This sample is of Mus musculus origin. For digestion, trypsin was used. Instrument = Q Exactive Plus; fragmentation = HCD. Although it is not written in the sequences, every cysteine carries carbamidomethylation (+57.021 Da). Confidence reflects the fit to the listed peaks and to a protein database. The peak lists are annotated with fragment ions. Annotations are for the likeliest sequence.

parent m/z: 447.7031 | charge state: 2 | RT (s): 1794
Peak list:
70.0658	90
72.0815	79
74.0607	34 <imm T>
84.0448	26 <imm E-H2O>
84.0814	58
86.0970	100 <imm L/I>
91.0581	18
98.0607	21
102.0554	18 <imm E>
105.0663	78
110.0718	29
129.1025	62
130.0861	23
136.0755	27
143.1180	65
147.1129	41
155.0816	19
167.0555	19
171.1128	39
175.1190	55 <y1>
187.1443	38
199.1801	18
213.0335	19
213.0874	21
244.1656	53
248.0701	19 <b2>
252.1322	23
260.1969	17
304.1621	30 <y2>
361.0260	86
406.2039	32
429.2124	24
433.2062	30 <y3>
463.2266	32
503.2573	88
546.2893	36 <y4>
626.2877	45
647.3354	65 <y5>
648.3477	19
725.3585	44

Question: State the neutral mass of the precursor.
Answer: The calculation (m/z − 1.00728) × 2 returns 893.392 Da.

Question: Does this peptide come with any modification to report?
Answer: The answer is no.

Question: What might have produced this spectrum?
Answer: SCTLEER
Estimated confidence: very high